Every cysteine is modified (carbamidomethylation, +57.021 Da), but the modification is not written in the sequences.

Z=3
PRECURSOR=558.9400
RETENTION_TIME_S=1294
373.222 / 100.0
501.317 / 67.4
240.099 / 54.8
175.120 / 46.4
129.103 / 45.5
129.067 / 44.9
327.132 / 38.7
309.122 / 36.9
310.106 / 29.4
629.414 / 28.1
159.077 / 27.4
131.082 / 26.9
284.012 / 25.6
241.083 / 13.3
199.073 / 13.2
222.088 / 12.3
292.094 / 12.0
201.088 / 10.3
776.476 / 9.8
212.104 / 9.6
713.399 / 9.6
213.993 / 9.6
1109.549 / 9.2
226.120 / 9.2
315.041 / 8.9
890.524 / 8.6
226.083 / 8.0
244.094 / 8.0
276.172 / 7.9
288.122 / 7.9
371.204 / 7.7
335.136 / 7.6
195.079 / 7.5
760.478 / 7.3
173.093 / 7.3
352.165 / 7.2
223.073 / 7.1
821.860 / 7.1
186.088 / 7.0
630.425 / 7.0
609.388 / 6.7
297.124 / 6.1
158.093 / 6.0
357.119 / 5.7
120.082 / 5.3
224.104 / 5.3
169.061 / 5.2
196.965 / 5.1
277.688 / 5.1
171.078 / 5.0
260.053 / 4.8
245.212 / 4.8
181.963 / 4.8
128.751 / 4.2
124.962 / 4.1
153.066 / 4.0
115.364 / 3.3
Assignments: 175.12 y1 +R, 373.22 y3 +PT, 501.32 y4 +K, 629.41 y5 +K, 776.48 y6 +F, 890.52 y7 +N, 240.10 b2 +[Gln->pyro-Glu]-QQ, 327.13 b3 +S, 158.09 y1-NH3, 222.09 b2-H2O, 223.07 b2-NH3, 309.12 b3-H2O, 310.11 b3-NH3, 212.10 a2, 131.08 int(SA-CO), 159.08 int(SA), 173.09 int(AE-CO), 201.09 int(AE), 226.08 int(EN-H2O), 244.09 int(EN), 276.17 int(FK), 288.12 int(SAE), 120.08 imm F
Proposed peptides:
1. [Gln->pyro-Glu]-QQSAEEENFKKPTR: 90%
Modified residues: cyclisation to pyroglutamate on the N-terminus; Elemental formula: C71H111N21O26; Calculated mass: 1673.8009 Da; Mass error: -1.6 ppm; Share of listed intensity explained: 63%; From protein: Mortality factor 4-like protein 2 (MORF4L2, Q15014); Residues: 13-26; Observed mass: 1673.798 Da

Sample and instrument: Sample organism: Homo sapiens. Fragmentation used: HCD.